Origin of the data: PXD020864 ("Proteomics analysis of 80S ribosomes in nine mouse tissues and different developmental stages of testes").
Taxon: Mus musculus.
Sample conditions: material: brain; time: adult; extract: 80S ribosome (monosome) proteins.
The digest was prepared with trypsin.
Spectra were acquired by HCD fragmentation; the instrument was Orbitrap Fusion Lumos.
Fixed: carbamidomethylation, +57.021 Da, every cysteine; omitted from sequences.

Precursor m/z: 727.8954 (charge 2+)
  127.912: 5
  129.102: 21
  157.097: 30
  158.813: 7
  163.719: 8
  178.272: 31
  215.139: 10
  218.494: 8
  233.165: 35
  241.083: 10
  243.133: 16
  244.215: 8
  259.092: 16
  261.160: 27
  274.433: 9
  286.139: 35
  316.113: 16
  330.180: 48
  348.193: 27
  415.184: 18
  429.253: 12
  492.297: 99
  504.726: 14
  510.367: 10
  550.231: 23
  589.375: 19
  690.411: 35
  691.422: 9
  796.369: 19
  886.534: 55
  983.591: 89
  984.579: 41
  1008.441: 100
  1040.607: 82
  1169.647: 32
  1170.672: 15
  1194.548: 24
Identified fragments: 589.375 -> y5; 690.411 -> y6; 886.534 -> y8; 983.591 -> y9; 492.297 -> y9^2; 1040.607 -> y10; 1169.647 -> y11; 157.097 -> b1; 286.139 -> b2; 415.184 -> b3; 129.102 -> a1; 215.139 -> internal-LT; 241.083 -> internal-EE-18; 259.092 -> internal-EE; 316.113 -> internal-EEG
Candidate: [Carbamyl]-LEEGPPVTTVLTR - 0.85
Precursor error: -1.0 ppm
Matched intensity: 53%
Bonds covered: 7 of 12
From protein: Pyruvate dehydrogenase E1 component subunit alpha, somatic form, mitochondrial (Pdha1, P35486)
Organism: Mus musculus
Residues the ladder does not order: P6-V7, T9-R13